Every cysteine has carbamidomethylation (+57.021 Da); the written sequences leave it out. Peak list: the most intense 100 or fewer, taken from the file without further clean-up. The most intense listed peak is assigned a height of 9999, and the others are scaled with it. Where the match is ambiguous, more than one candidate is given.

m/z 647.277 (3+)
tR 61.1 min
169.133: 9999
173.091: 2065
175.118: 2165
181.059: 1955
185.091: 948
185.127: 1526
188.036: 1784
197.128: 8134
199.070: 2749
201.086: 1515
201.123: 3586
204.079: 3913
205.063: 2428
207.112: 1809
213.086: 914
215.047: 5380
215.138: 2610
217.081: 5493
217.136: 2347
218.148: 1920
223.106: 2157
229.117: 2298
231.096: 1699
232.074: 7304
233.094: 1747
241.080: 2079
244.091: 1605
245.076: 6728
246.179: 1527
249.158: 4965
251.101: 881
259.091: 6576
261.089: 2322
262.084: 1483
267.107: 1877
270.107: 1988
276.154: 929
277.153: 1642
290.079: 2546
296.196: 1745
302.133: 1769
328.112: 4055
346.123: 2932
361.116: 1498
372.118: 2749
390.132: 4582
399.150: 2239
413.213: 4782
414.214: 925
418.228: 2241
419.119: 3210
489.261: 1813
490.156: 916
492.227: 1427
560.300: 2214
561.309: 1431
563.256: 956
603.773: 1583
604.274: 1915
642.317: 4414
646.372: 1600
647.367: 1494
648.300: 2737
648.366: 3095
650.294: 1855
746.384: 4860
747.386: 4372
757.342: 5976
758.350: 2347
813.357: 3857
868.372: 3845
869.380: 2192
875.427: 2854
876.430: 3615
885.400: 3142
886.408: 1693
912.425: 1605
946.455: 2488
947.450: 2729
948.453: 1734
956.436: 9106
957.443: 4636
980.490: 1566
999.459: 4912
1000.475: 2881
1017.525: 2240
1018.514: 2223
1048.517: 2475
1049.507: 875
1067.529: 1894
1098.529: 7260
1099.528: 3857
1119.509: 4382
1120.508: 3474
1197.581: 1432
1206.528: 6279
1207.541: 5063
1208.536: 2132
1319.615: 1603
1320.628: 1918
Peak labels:
276.154,y2
413.213,y3
207.112,y3^2+
642.317,y5
757.342,y6
885.400,y7
956.436,y8
1119.509,y9
232.074,b2
361.116,b3
490.156,b4
868.372,y7-NH3
204.079,a2
419.119,int CEE
414.214,y3 M+1
758.350,y6 M+1
869.380,y7-NH3 M+1
886.408,y7 M+1
957.443,y8 M+1
1120.508,y9 M+1
Best match: ACEEM(ox)LAYAQDTQHEK (secure)
Mods: oxidation on M5
Calculated monoisotopic mass: 1938.8088 Da
Share of listed intensity explained: 24%
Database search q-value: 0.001
Order taken from the database: A1-C2, M5-A7, T12-Q13, E15-K16

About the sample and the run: The proteins underwent trypsin digestion. Which instrument and fragmentation? Q Exactive and HCD.